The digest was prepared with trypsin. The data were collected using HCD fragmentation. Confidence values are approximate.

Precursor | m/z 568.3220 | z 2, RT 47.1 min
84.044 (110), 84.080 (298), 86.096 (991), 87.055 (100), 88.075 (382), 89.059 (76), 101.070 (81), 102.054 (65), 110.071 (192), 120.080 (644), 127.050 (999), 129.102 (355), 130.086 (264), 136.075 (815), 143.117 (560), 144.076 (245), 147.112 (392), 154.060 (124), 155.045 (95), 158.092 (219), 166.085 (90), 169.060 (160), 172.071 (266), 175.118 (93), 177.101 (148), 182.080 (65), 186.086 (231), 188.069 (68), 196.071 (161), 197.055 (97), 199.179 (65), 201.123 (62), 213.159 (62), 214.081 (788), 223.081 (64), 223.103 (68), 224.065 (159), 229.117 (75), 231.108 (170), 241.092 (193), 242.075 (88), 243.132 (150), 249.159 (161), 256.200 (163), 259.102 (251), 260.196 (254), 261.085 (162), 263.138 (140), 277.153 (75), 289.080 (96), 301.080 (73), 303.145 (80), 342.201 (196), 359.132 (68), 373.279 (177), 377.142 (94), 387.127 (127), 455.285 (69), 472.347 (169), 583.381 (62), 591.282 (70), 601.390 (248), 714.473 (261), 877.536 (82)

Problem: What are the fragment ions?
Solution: 147.112 = y1 | 260.196 = y2 | 373.279 = y3 | 472.347 = y4 | 601.390 = y5 | 714.473 = y6 | 877.536 = y7 | 172.071 = b1 | 259.102 = b2 | 129.102 = y1-H2O | 130.086 = y1-NH3 | 583.381 = y5-H2O | 241.092 = b2-H2O | 242.075 = b2-NH3 | 144.076 = a1 | 231.108 = a2 | 342.201 = int LEV | 455.285 = int LEVL | 84.044 = Imm-E-H2O | 84.080 = Imm-K-NH3 | 86.096 = Imm-L/I | 87.055 = Imm-N | 102.054 = Imm-E | 136.075 = Imm-Y

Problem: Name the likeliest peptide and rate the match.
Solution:
- [Carbamidomethyl]-NSYLEVLLK	very likely, 85%

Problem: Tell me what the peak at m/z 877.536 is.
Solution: m/z: 877.536 | Ion: y7 | Description: the last 7 residues (YLEVLLK), charge 1+

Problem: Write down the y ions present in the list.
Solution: y1, y2, y3, y4, y5, y6 and y7.